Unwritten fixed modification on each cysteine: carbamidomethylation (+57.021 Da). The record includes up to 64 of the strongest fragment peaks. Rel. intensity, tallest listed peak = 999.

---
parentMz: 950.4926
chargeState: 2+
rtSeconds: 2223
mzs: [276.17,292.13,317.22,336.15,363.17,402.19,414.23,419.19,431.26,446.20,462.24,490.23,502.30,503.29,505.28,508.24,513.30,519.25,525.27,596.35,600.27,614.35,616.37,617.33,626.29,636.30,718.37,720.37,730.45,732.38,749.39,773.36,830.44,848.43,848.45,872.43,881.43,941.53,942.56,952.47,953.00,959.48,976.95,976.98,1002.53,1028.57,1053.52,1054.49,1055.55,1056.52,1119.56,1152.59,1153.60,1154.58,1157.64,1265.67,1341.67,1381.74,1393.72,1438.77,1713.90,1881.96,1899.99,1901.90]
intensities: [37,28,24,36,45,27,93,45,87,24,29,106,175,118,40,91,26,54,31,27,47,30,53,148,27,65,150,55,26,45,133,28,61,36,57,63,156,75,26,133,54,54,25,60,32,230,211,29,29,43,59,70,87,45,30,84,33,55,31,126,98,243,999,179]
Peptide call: VSFGAGPQQSPDIIQVTR [strong, 90%]
Modified residues: none; Calculated mass: 1898.9850 Da; Error: -7.6 ppm; Bond coverage: 9 of 17; Observed mass: 1898.971 Da; Residues the ladder does not order: V1-S2, F3-A5, P7-Q9, D12-I13, Q15-V16, T17-R18
Peak annotations: y2 276.17 | b5 462.24 | y4 503.29 | b6 519.25 | y5 616.37 | y16-H2O++ 848.45 | b9 872.43 | y8 941.53 | y9 1028.57 | b11 1056.52 | y12 1381.74 | y13 1438.77 | y16 1713.90 | precursor 1899.99

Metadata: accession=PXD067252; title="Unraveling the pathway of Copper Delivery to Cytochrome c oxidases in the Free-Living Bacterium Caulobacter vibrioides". Sampled organism(s): Caulobacter vibrioides NA1000. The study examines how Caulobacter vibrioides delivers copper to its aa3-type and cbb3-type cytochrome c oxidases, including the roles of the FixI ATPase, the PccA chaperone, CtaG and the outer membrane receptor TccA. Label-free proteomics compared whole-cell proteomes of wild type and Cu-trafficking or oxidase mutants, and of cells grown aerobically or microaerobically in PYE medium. Experimental condition: strain: NA1000; material: whole cells. Protein cleavage by trypsin. Instrument of acquisition: timsTOF Pro.